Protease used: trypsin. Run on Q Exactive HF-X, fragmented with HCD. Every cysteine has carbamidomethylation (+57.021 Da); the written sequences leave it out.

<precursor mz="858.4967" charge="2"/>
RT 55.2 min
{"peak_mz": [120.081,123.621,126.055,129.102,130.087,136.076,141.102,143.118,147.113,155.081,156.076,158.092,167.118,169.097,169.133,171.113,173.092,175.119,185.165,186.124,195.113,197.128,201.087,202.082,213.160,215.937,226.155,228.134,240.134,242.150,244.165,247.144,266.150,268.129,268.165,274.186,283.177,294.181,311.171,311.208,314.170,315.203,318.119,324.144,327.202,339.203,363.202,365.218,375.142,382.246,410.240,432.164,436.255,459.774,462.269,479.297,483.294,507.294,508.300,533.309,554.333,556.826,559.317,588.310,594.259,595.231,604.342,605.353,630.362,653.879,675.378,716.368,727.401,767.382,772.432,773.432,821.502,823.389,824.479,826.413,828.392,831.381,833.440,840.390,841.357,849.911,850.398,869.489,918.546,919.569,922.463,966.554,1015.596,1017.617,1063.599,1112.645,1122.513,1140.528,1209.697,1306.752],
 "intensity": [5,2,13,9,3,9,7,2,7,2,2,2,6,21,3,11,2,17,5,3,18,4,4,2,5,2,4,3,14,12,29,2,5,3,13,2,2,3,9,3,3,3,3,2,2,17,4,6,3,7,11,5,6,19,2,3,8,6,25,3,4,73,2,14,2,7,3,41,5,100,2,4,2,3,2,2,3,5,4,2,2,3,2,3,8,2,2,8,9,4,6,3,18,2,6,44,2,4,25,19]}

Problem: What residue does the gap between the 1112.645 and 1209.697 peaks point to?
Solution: They sit 97.052 apart, and that matches proline (P) (residue mass 97.053).

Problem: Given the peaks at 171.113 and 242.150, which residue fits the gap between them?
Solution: The residue matching the gap of 71.037 is alanine (A), residue mass 71.037.

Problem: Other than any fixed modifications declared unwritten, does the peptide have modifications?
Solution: Nope.

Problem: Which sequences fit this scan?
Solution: VAAPAPPPPPPAVAPAAPK - secure, 99%

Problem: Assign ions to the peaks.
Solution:
653.879 → y14++
556.826 → y12++
1112.645 → y12
605.353 → y13++
244.165 → y2
508.300 → y11++
1209.697 → y13
169.097 → internal-AP
459.774 → y10++
1306.752 → y14
1015.596 → y11
195.113 → internal-PP
339.203 → b4
240.134 → internal-AAP
268.165 → internal-PAV
242.150 → b3
410.240 → b5
171.113 → b2
311.171 → internal-AAPA
918.546 → y10
129.102 → y1-H2O
483.294 → y5
141.102 → internal-AP-CO
382.246 → a5
147.113 → y1
507.294 → b6
1063.599 → b12
436.255 → internal-PPAVA
365.218 → internal-PPAV
167.118 → internal-PP-CO
266.150 → internal-PAP
554.333 → y6
226.155 → y2-H2O
363.202 → internal-PAPP
479.297 → a6
533.309 → internal-PPPAVA
604.342 → b7
315.203 → y3
130.087 → y1-NH3
311.208 → a4
143.118 → a2
462.269 → internal-PPPAV

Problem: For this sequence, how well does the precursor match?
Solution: Since the calculated m/z is 858.4958, the error works out to +1.1 ppm.

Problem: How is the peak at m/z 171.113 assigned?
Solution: m/z 171.113 is identified as b2, representing the first 2 residues (VA), charge 1+.